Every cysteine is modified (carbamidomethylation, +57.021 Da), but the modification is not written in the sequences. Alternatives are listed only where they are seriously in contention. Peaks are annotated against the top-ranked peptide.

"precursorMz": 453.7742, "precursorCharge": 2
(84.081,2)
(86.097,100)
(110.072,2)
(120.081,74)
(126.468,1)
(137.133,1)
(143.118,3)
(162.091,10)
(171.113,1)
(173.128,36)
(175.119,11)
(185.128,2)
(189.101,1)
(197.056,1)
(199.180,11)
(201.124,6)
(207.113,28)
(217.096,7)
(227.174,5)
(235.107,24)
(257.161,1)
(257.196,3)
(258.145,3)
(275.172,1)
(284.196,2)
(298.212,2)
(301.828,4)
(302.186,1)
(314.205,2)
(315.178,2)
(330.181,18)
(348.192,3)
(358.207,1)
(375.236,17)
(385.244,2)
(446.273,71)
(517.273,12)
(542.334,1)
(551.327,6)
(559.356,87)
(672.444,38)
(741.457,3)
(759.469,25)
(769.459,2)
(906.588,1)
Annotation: y1 (175.119); y3 (375.236); y4 (446.273); y5 (559.356); y6 (672.444); y7 (759.469); b2 (235.107); b3 (348.192); y3-NH3 (358.207); y5-NH3 (542.334); y7-H2O (741.457); b2-H2O (217.096); b3-H2O (330.181); a2 (207.113); internal AV-CO (143.118); internal AV (171.113); internal SI-CO (173.128); internal LA (185.128); internal IL-CO (199.180); internal SI (201.124); internal IL (227.174); internal LAV (284.196); internal ILA (298.212); internal SIL (314.205); internal SILA (385.244); L/I immonium (86.097); F immonium (120.081)
First choice: FSILAVTR
Estimated probability: 0.99
PTMs: none; Molecular formula: C42H71N11O11; Backbone bonds with an ion: 6 of 7; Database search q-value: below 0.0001; Species: Sordaria macrospora; Order not fixed by the main ion series: V6-T7

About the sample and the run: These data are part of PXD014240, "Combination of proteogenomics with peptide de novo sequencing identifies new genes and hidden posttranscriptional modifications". Organism of origin: Sordaria macrospora. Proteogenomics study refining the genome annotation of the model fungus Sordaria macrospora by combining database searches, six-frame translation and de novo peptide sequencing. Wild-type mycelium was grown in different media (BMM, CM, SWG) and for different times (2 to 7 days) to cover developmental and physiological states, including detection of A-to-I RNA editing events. Experimental condition: strain: R19027 (wild type); genotype: wild type; genome: PRJNA391581; material: mycelium; time: 7 days; medium: BMM liquid medium; method: trypsin digestion, pH 8. For digestion, trypsin was used.